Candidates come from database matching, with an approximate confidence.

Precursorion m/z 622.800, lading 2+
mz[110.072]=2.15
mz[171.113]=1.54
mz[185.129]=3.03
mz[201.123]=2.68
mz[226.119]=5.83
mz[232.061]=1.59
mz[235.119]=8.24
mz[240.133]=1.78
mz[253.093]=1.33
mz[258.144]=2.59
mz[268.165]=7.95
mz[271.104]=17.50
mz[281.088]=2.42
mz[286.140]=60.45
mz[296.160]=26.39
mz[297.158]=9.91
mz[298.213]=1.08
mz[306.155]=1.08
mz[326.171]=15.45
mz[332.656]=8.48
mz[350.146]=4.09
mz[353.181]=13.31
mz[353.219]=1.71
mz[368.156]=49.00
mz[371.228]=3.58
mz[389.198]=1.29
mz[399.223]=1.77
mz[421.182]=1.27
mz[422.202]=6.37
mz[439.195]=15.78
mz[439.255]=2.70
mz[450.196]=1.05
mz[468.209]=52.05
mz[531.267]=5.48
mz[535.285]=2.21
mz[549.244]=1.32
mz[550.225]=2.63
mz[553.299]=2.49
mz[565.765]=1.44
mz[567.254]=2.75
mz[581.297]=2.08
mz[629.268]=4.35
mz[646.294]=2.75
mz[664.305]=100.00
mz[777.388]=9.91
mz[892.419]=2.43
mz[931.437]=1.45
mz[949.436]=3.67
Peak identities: y2 +HD (271.104), y3 +P (368.156), y4 +A (439.195), y5 +Q (567.254), y6 +P (664.305), y6^2+ (332.656), y7 +I (777.388), y7^2+ (389.198), y8 +D (892.419), y9 +G (949.436), b3 +(-17.03)-QAL (296.160), b4 +G (353.181), b5 +D (468.209), b6 +I (581.297), y2-18 (253.093), y3-18 (350.146), y4-18 (421.182), y5-18 (549.244), y5-17 (550.225), y6-18 (646.294), b5-18 (450.196), a3 (268.165), a6 (553.299), int. LG (171.113), int. AL (185.129), int. PQ (226.119), int. PH (235.119), int. LGD (286.140), int. PQA (297.158), int. APH (306.155), int. DIP (326.171), int. LGDI (399.223), int. PQAPH (531.267), H immonium (110.072)
ID: (-17.03)-QALGDIPQAPHD - high
Elemental formula: C54H81N15O19; Matched intensity: 93%; Cleavages seen: 8 of 11; Precursor neutral mass: 1243.585 Da; Order not fixed by the main ion series: Q1-L3, H11-D12

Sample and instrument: The specimen is from Homo sapiens. MS/MS fragmentation: HCD.